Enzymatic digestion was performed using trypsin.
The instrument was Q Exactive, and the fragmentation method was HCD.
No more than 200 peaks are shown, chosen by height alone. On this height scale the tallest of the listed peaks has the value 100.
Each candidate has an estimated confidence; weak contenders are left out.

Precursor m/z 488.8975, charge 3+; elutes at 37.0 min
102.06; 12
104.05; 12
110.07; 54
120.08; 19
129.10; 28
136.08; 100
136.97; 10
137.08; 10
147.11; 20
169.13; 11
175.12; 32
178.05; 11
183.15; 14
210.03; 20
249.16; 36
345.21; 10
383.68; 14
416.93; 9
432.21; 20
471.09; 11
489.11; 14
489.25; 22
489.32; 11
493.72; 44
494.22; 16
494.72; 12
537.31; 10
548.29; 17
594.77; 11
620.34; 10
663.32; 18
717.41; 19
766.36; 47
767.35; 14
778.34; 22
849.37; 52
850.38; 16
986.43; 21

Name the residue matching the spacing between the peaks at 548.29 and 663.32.
The residue mass of aspartate (D) is 115.03, which matches the gap of 115.03.

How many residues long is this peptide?
Residues: 12.

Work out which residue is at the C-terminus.
R, that is, arginine.

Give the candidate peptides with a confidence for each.
LYTTHADDMLER [99%]

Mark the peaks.
175.12: y1; 548.29: y4; 663.32: y5; 778.34: y6; 849.37: y7; 986.43: y8; 493.72: y8²⁺; 594.77: y10²⁺; 249.16: a2; 102.06: imm(E); 104.05: imm(M); 110.07: imm(H); 136.08: imm(Y); 137.08: imm(Y) isotope; 494.22: y8²⁺ isotope; 494.72: y8²⁺ 2nd isotope; 850.38: y7 isotope

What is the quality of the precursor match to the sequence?
The computed m/z is 488.8978; the error is therefore -0.6 ppm.

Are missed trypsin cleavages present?
No.

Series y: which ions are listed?
y1, y4, y5, y6, y7, y8 and y10.